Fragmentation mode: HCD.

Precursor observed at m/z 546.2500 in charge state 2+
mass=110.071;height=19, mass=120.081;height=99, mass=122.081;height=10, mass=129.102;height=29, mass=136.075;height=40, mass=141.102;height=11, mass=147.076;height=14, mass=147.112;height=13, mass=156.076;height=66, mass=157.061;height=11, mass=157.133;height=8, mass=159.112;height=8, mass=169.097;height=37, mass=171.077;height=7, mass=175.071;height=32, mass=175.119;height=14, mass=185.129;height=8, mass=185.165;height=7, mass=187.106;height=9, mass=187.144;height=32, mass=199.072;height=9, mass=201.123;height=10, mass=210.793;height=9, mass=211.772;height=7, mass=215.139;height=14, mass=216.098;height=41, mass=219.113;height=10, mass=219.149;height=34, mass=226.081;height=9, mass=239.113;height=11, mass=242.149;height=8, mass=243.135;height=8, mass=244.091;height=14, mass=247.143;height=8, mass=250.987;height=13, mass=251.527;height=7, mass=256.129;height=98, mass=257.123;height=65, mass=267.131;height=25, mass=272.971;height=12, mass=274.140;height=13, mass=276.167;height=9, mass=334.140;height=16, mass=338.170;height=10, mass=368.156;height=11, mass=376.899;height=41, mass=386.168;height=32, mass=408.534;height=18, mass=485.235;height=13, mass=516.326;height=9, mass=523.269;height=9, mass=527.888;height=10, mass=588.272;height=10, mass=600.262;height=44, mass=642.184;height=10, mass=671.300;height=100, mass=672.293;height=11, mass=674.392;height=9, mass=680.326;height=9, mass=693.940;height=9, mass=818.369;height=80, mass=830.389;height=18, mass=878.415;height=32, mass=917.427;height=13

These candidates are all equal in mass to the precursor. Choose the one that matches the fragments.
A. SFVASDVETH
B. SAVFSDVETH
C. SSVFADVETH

C: SSVFADVETH.

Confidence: 90%
Marked peaks:
110.071	imm. H
120.081	imm. F
147.076	a2
156.076	y1
157.061	b2-H2O
159.112	int(SV-CO)
169.097	int(SV-H2O)
175.071	b2
187.106	int(SV)
219.113	int(FA)
219.149	int(VF-CO)
239.113	y2-H2O
247.143	int(VF)
256.129	b3-H2O
257.123	y2
274.140	b3
334.140	int(FAD)
368.156	y3-H2O
386.168	y3
485.235	y4
600.262	y5
671.300	y6
818.369	y7
917.427	y8